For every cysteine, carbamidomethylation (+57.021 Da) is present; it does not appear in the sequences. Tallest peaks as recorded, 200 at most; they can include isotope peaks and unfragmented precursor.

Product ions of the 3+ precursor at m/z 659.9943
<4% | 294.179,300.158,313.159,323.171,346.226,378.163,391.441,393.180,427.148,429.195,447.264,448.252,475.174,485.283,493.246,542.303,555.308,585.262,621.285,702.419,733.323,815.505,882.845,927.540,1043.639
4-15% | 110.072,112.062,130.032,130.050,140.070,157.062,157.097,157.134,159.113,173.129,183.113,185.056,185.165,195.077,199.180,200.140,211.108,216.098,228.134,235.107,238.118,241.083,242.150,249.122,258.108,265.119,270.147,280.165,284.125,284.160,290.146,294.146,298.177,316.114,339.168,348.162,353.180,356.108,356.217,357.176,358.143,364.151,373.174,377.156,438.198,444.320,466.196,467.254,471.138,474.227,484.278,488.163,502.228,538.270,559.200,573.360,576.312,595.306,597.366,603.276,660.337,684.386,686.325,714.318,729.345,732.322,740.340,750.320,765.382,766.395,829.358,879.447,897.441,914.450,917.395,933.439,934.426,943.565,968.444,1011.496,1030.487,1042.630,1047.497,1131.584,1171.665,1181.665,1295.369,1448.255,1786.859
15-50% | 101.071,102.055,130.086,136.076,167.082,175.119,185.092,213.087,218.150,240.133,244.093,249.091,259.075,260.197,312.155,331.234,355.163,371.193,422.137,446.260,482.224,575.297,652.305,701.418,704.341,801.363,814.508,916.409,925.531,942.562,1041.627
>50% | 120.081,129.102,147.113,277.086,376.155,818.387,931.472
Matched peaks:
147.113 y1+ +K
260.197 y2+ +L
331.234 y3+ +A
446.260 y4+ +D
575.297 y5+ +E
704.341 y6+ +E
818.387 y7+ +N
931.472 y8+ +L
1131.584 y10+ +SL
373.174 b3+ +EKD
621.285 b5+ +FT
1047.497 b9+
129.102 y1-H2O+
130.086 y1-NH3+
801.363 y7-NH3+
914.450 y8-NH3+
240.133 b2-H2O+
355.163 b3-H2O+
502.228 b4-H2O+
603.276 b5-H2O+
732.322 b6-H2O+
916.409 b8-H2O+
917.395 b8-NH3+
102.055 a1+
280.165 int. PSL-H2O
298.177 int. PSL
300.158 int. DAL
316.114 int. EDA
339.168 int. LNE-H2O
357.176 int. LNE
364.151 int. DFT
378.163 int. FTE
429.195 int. EDAL
488.163 int. NEED
120.081 immonium F
447.264 y4+ isotope
733.323 b6-H2O+ isotope
Match: EKDFTEPSLLNEEDALK
Match confidence: 99%
Competing matches: -
Mods: none | Elemental formula: C86H136N20O33 | Calculated mass: 1976.9579 Da | Matched intensity: 39% | Cleavages seen: 11 of 16 | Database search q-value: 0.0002 | From protein: V-type ATPase 116 kDa subunit (TPE_1796, S5ZVG0) | Protein positions: 68-84 | Measured neutral mass: 1976.961 Da
Likely co-fragmented peptide: M[+15.9949]EVQLQELIAK (2+, m/z 659.36): y2+ 218.150, b2+ 277.086, b3+ 376.155, y4+ 444.320, y5+ 573.360, y6+ 701.418, y7+ 814.508, y8+ 942.562, y9+ 1041.627

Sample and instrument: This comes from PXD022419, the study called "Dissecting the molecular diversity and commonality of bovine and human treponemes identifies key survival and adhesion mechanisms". Recorded for this sample: organism: Treponema pedis; material: cell pellet. Protease for the digest: trypsin. Run on Q Exactive.